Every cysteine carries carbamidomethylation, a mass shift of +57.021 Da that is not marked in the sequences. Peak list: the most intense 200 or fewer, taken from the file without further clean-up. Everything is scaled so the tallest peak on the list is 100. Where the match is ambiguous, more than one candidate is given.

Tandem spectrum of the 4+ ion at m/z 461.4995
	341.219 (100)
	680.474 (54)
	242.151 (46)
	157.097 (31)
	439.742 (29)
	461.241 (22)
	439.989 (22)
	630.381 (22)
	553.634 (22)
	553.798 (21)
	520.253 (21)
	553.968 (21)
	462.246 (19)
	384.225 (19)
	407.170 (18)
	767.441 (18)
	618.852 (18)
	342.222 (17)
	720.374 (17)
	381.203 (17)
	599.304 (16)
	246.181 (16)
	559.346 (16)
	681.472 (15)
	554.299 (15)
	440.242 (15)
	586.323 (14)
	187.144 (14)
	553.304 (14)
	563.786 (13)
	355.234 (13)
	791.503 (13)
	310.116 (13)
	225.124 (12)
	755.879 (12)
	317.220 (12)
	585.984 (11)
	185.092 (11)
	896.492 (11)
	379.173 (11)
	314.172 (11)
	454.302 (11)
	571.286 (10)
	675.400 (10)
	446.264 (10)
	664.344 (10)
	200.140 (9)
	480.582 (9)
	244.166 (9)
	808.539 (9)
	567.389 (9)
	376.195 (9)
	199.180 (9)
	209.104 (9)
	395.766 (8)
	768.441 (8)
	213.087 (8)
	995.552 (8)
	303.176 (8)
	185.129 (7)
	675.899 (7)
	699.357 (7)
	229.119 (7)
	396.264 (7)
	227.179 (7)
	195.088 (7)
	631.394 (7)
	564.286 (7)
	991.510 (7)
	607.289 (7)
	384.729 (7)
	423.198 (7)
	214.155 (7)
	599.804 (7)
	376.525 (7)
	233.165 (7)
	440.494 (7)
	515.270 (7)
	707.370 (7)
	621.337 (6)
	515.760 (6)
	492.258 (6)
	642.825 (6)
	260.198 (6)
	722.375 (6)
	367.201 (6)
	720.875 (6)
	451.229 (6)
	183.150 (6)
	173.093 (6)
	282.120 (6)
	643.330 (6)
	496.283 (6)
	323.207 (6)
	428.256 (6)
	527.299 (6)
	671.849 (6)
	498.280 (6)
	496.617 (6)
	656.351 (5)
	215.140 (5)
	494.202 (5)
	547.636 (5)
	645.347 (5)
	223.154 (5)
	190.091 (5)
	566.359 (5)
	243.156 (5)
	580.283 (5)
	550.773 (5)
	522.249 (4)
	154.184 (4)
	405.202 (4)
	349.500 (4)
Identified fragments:
- y2 +VK, 246.18
- y3 +A, 317.22
- y4 +E, 446.26
- y5 +L, 559.35
- y6 +A, 630.38
- y7 +H, 767.44
- y7^2+, 384.23
- y8 +E, 896.49
- y9 +V, 995.55
- y9^2+, 498.28
- y11^2+ +LQ, 618.85
- y12^2+ +L, 675.40
- y13^3+ +H, 496.28
- y15^3+ +DG, 553.63
- y16^3+ +P, 585.98
- b2 +SP, 185.09
- b5 +DGH, 494.20
- b6 +L, 607.29
- b7 +L, 720.37
- b11^3+, 405.20
- b12^2+ +A, 642.83
- b13^2+ +L, 699.36
- y4-H2O, 428.26
- y8-H2O^2+, 439.74
- y10-H2O^2+, 553.30
- y10-NH3^2+, 553.80
- a2, 157.10
- internal-DGH, 310.12
- internal-ALE, 314.17
- internal-LQV, 341.22
- internal-LLQ, 355.23
- internal-PDGH, 407.17
- internal-DGHL, 423.20
- internal-EHAL, 451.23
- internal-LLQV, 454.30
- internal-PDGHL, 520.25
- internal-LQV isotope, 342.22
- y7^2+ isotope, 384.73
- y8-H2O^2+ isotope, 440.24
- y13^3+ isotope, 496.62
- y15^3+ isotope, 553.97
- y15^3+ 2nd isotope, 554.30
- y16^3+ isotope, 586.32
- b12^2+ isotope, 643.33
- y12^2+ isotope, 675.90
- y7 isotope, 768.44
Suggested sequence: SPDGHLLQVEHALEAVK 99%
Theoretical neutral mass: 1841.9636 Da | Mass error: +2.9 ppm | Bonds covered: 14 of 16 | Cleavage: one end was not made by the enzyme

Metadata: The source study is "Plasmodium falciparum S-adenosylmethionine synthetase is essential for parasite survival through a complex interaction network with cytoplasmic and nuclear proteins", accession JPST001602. Recorded for this sample: organism: Plasmodium falciparum; strain: NF54; extract: streptavidin pull-down of biotinylated proteins; method: nanoLC-MS/MS Orbitrap Exploris 480 DDA positive mode. The proteins underwent trypsin digestion. Which fragmentation method? HCD.